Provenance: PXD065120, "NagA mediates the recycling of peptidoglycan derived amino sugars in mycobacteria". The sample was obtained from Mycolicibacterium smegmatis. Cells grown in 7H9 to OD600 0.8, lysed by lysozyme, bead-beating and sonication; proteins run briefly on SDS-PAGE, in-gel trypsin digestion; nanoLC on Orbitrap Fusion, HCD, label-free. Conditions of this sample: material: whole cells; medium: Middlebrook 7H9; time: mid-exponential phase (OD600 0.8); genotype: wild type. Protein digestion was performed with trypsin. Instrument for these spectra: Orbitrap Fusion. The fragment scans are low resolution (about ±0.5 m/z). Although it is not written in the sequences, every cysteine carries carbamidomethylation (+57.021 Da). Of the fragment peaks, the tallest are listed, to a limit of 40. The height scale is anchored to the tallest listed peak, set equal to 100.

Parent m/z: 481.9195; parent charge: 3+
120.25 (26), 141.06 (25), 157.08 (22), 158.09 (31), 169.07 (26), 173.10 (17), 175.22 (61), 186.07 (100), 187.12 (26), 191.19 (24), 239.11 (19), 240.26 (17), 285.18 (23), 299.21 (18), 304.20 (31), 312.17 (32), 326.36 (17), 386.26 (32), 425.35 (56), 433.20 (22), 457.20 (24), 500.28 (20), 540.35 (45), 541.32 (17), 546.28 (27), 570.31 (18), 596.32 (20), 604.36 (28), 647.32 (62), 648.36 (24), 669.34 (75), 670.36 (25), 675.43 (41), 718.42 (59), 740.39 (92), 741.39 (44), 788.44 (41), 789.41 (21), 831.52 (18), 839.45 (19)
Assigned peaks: 175.22 is y_1+; 304.20 is y_2+; 433.20 is y_3+; 546.28 is y_4+; 647.32 is y_5+; 718.42 is y_6+; 831.52 is y_7+; 186.07 is b_2+; 500.28 is b_6+; 157.08 is y_1-H2O+; 169.07 is b_2-NH3+; 239.11 is b_3-H2O+; 596.32 is b_7-NH3+; 158.09 is a_2+; 648.36 is y_5+ M+1
Candidates:
- NAADGALLATLEER - 99%
Modifications: none
Calculated monoisotopic mass: 1442.7365 Da
Mass error: +0.1 ppm
Cleavages seen: 9 of 13
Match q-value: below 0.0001
Protein: Fatty acid synthase (MSMEI_4637, I7GCU8)
Position in protein: 1178-1191
Species: Mycolicibacterium smegmatis
Measured neutral mass: 1442.737 Da
Stretches of unproven order: N1-A2, A3-A6